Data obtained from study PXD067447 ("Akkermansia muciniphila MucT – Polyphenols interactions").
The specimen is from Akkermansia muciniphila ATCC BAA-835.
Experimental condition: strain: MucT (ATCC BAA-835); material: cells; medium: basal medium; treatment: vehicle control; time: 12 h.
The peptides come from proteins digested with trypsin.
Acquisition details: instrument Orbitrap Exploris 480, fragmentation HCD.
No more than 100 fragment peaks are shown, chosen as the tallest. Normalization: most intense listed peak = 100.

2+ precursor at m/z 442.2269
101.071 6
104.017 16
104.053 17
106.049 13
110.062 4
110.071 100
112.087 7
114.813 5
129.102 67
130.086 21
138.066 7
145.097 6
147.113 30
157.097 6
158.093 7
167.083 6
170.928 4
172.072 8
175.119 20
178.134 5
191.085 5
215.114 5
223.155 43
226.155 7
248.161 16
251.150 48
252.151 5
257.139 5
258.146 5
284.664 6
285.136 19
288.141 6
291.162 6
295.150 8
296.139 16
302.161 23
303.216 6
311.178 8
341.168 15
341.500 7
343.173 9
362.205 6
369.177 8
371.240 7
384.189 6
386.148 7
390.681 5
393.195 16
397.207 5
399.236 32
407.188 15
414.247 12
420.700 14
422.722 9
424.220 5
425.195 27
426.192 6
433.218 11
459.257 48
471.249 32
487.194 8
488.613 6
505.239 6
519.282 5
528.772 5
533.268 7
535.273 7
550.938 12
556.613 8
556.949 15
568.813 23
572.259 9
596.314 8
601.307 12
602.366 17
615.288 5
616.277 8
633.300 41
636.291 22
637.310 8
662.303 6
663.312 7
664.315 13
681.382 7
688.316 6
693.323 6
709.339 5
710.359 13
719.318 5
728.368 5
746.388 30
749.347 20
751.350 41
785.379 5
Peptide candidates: {"HLC(pam)PNTK": 0.90}
Mods: propionamide on C3 | Intensity explained: 44% | Bonds covered: 6 of 6 | Protein: L-threonine 3-dehydrogenase (tdh, B2UMC7) | Position in protein: 108-114
Assignments: H immonium at 110.071, y1-18 at 129.102, y1-17 at 130.086, y1 at 147.113, a2 at 223.155, y2 at 248.161, b2 at 251.150, y3 at 362.205, b6(2+) at 369.177, int. C(pam)PN at 386.148, a3 at 397.207, b3-18 at 407.188, b3 at 425.195, prec-18(2+) at 433.218, y4 at 459.257, int. C(pam)PNT at 487.194, y5-18 at 615.288, y5-17 at 616.277, y5 at 633.300, b5 at 636.291, b6-18 at 719.318, y6-18 at 728.368, y6 at 746.388